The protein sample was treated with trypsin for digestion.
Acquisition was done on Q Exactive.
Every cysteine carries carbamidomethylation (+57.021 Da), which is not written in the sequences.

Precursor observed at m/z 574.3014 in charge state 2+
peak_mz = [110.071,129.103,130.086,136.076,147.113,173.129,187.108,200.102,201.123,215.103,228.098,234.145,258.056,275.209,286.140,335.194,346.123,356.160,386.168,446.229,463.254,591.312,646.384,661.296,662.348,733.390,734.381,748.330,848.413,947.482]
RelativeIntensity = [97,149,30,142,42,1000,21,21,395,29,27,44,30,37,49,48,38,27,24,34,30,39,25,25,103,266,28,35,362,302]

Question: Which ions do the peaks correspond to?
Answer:
129.103: y1-H2O
130.086: y1-NH3
147.113: y1
173.129: a2
187.108: internal VD-CO
200.102: internal AQ
201.123: b2
215.103: internal VD
234.145: y2
286.140: internal VDA
335.194: y3
386.168: internal DAAQ
446.229: y4-NH3
463.254: y4
591.312: y5
662.348: y6
733.390: y7
848.413: y8
947.482: y9

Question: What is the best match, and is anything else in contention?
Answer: TVVDAAQQTSK (near certain)

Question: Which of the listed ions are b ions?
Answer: b2.

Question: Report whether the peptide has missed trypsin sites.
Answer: No.

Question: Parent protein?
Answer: Rhodanese domain-containing protein (A0A3Q7FRE5), residues 164 to 174.